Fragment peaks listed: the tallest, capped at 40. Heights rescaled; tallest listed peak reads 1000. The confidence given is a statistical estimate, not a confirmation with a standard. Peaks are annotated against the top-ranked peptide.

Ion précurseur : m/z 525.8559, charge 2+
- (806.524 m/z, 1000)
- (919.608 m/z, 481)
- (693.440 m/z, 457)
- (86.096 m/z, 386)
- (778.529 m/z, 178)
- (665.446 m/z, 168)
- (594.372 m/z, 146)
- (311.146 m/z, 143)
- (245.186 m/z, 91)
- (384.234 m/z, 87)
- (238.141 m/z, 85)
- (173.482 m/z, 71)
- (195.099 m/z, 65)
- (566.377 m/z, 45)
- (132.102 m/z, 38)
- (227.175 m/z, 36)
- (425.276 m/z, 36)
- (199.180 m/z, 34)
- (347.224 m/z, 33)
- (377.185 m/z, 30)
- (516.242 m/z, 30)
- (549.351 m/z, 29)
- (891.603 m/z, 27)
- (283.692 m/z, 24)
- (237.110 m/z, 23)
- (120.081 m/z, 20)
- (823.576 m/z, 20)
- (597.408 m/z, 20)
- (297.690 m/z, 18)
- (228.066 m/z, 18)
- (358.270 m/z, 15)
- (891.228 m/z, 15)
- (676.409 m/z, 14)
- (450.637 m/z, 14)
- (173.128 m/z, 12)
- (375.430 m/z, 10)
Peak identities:
imm. L/I: 86.096
y1: 132.102
y2-H2O: 227.175
y2: 245.186
b5^2: 297.690
b6^2: 347.224
y3: 358.270
b3: 384.234
a5: 566.377
b5: 594.372
a6: 665.446
b6-NH3: 676.409
b6: 693.440
a7: 778.529
b7: 806.524
b8: 919.608
Match: RLNPLVLLL, probability 99%
PTMs: none | Monoisotopic mass: 1049.6961 Da | Precursor mass error: +1.1 ppm | Bond coverage: 5 of 8 | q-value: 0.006 | Protein match: RelA-associated inhibitor (PPP1R13L, Q8WUF5) | Residues: 624-632

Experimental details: The sample is from Homo sapiens. Recorded for this sample: run type: fraction series; strain: SK-N-MC expressing HLA-A*02:01; material: cells; health: Ewing sarcoma; treatment: untreated; extract: HLA class I peptides (bb7.2 immunoprecipitation); fraction: 5. No digest: the peptides were measured without adding a protease. Tandem mass spectra were obtained on Orbitrap Fusion.